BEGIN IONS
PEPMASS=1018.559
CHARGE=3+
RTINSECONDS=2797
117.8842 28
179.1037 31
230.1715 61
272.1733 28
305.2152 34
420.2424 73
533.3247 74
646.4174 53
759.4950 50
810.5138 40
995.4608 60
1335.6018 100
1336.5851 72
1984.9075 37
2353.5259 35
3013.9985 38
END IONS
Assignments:
mz,ion
272.1733,y2
995.4608,y8
1335.6018,y11
420.2424,b1
533.3247,b2
646.4174,b3
759.4950,b4
810.5138,b10++
305.2152,tag ion
Peptide matches:
1. [+304.2071]-DILLGVSANK[+304.2071]VPQDEWSGYTPR - 0.90
Chemical formula: C125[13C]14H219N31[15N]4O41 | Calculated mass: 3052.6479 Da | Explained intensity: 63% | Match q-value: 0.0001 | Protein: DLG associated protein 1 (Dlgap1, Q3UVU8) | Protein positions: 8-29 | Residues whose order the peaks leave open: G5-K10, P12-D14, E15-T20, P21-R22

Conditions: The sample material stems from Mus musculus. Conditions of this sample: material: medial prefrontal cortex. The proteins underwent trypsin digestion. Instrument of acquisition: Orbitrap Fusion Lumos.